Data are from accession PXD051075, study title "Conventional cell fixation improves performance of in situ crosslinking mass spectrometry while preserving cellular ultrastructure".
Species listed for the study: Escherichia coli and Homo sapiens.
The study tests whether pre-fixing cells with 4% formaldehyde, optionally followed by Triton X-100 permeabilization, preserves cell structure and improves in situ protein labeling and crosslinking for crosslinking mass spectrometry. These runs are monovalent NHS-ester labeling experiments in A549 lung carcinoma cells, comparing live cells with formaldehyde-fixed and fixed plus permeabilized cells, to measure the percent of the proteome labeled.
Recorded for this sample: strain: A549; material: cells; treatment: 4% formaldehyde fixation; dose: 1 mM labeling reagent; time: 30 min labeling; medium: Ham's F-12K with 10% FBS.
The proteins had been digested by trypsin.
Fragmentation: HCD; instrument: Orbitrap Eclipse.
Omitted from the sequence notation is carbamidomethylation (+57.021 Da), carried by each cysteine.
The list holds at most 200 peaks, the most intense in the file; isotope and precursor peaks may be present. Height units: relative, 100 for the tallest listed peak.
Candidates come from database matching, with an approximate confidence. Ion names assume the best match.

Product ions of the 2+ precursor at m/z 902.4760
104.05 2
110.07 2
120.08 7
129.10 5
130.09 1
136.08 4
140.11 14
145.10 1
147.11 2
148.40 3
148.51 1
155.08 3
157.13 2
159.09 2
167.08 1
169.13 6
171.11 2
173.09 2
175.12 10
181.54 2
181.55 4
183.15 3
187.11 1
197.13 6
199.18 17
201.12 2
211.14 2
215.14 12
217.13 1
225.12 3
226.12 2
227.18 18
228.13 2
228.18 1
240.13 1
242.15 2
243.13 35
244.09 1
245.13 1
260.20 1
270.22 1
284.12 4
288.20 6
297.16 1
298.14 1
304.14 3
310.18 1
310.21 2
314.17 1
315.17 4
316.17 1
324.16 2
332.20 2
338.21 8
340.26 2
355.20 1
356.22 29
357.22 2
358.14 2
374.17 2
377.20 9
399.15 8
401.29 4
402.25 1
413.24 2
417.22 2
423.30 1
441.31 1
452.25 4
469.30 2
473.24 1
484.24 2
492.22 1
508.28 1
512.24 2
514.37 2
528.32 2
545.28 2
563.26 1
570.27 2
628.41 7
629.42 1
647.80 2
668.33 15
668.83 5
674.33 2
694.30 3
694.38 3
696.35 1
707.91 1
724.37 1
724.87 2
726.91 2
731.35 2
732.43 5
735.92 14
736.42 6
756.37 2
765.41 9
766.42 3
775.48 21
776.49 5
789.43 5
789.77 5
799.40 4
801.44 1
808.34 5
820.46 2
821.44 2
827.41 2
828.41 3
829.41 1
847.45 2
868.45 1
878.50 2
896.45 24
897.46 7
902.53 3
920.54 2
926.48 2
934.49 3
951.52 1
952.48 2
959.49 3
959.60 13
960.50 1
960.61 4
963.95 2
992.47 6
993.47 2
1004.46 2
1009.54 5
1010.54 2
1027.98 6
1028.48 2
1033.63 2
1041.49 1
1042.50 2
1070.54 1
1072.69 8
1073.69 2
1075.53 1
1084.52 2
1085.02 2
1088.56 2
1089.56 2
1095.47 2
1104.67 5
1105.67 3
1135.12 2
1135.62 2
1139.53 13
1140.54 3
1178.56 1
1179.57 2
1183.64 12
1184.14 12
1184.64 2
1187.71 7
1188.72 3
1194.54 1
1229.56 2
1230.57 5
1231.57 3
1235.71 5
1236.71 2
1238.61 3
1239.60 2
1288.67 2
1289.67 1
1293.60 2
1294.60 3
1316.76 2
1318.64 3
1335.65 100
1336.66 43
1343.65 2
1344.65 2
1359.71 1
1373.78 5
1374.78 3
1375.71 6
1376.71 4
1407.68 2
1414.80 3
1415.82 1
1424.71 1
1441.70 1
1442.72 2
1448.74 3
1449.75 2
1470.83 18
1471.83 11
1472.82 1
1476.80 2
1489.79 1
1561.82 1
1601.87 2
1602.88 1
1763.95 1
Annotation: y1 175.12, y3 377.20, y4 492.22, y5 563.26, y6 694.30, y7 808.34, y8 992.47, y9 1139.53, y9²⁺ 570.27, y10 1238.61, y11 1335.65, y11²⁺ 668.33, y12 1448.74, y12²⁺ 724.87, y13 1561.82, b2 243.13, b3 356.22, b4 469.30, b2-H2O 225.12, b3-H2O 338.21, a2 215.14, a4 441.31, int PV-CO 169.13, int IP-CO 183.15, int PV 197.13, int IL-CO 199.18, int IP 211.14, int IL 227.18, int IPV 310.21, int FK(prop) 332.20, int ILI 340.26, int LIPV 423.30, int PVFK(prop) 528.32, immonium M 104.05, immonium F 120.08, int IL 13C 228.18, b3 13C 357.22, y11²⁺ 13C 668.83, y8 13C 993.47, y9 13C 1140.54, y10 13C 1239.60, y11 13C 1336.66, y12 13C 1449.75
Match: EILIPVFK(prop)NMADAMR (prob. 90%)
Modified residues: propionylation on K8
Monoisotopic mass: 1802.9423 Da
Error: -2.7 ppm
Explained intensity: 44%
Cleavages seen: 12 of 14
Organism: Homo sapiens
Precursor neutral mass: 1802.937 Da